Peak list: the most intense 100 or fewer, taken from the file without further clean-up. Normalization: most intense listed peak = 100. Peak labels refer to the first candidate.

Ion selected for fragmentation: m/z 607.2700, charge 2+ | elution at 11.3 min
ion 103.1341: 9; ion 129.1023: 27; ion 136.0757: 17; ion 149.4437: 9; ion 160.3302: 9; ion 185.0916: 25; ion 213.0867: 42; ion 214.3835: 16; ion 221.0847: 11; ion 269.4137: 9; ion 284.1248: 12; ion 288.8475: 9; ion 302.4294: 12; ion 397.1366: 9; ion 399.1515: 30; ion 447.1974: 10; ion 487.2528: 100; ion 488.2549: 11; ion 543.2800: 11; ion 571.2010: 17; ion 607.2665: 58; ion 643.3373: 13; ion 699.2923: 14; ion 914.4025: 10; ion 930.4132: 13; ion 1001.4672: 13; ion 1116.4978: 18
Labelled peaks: y4 at 487.2528 | y6 at 643.3373 | y9 at 930.4132 | y10 at 1001.4672 | y11 at 1116.4978 | b2 at 213.0867 | b3 at 284.1248 | b4 at 399.1515 | b6 at 571.2010 | y1-H2O at 129.1023 | a2 at 185.0916 | y4 M+1 at 488.2549
Match: PDADGDGVPNEK
Chance of being right: 99%
Modifications: none; Formula: C49H76N14O22; Bonds covered: 6 of 11; Neutral mass: 1212.525 Da; Cleavage: one end was not made by the enzyme

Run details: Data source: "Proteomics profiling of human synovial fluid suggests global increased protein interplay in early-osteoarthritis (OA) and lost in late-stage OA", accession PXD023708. Sample: Homo sapiens. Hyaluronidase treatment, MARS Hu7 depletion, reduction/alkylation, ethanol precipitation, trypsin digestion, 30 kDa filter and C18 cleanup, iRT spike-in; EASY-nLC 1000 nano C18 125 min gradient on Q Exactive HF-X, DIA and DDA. The sample: material: synovial fluid; clinical group: knee osteoarthritis. The enzyme used for digestion was trypsin. Instrument: Q Exactive HF-X; fragmentation: HCD.